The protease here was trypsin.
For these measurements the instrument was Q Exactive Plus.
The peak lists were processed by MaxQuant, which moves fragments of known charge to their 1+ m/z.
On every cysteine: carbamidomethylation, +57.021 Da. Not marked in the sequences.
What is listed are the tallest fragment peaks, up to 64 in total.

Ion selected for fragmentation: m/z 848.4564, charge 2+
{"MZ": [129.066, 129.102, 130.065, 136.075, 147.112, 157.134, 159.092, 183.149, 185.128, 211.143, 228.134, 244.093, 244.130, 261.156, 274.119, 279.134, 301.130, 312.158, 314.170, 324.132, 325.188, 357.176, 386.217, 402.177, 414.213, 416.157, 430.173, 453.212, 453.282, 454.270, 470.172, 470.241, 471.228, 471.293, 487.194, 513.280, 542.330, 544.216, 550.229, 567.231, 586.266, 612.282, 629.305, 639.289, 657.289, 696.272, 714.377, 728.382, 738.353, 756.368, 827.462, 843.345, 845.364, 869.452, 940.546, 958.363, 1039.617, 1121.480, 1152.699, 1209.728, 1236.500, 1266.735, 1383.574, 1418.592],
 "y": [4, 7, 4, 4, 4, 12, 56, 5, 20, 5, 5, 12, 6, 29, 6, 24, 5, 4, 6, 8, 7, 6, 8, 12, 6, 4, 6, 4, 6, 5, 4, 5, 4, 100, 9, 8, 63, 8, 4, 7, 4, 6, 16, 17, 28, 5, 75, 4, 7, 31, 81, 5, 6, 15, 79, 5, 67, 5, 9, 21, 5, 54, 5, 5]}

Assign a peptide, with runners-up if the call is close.
1. AGDWGGLVILGDAPINK, probability 0.99

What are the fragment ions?
129.066: b2, 129.102: y1-H2O, 147.112: y1, 159.092: imm W, 183.149: int. PI-CO, 211.143: int. PI, 228.134: int. IN, 244.093: b3, 244.130: y2-NH3, 261.156: y2, 301.130: int. WGG, 325.188: int. PIN, 357.176: int. LGDA, 402.177: a4, 414.213: int. WGGL, 416.157: int. GDWG, 430.173: b4, 453.282: y4-H2O, 454.270: y4-NH3, 471.293: y4, 487.194: b5, 542.330: y5, 544.216: b6, 639.289: b7-H2O, 714.377: y7, 738.353: b8-H2O, 756.368: b8, 827.462: y8, 869.452: b9, 940.546: y9, 1039.617: y10, 1152.699: y11, 1209.728: y12, 1266.735: y13